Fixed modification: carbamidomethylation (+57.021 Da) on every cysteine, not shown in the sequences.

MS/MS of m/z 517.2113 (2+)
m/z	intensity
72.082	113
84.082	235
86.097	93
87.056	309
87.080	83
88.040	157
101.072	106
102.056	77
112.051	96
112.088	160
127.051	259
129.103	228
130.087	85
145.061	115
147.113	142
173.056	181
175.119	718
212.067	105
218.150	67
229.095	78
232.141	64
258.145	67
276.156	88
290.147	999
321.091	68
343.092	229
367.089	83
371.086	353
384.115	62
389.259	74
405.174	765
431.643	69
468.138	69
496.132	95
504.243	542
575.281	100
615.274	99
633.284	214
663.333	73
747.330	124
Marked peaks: {"y(1)": 175.119, "y(2)": 290.147, "y(3)": 405.174, "y(4)": 504.243, "y(5)": 633.284, "y(6)": 747.330, "b(2)": 173.056, "y(5)-H2O": 615.274, "b(4)-NH3": 384.115, "a(2)": 145.061, "int. NN": 229.095, "V immonium": 72.082, "N immonium": 87.056, "D immonium": 88.040, "E immonium": 102.056, "R-NH3 immonium": 112.088}
Candidates:
1. GDNNEVDDR (near certain)
Mods: none; Elemental formula: C38H60N14O20; Theoretical neutral mass: 1032.4108 Da; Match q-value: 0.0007; Species: Homo sapiens; Neutral mass: 1032.408 Da

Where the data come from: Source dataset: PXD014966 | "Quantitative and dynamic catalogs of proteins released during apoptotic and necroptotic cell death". Source species: Homo sapiens. The study maps proteins released by human myeloid cells undergoing TNF-induced apoptosis or necroptosis using label-free proteomics in time-course experiments. These runs are total proteomes of cells treated with vehicle, a caspase inhibitor, or TNF plus a SMAC mimetic for 1 to 7 hours. Experimental condition: treatment: vehicle (DMSO); time: 7 h; method: label-free. The peptides result from digestion with trypsin. Frag. method: HCD.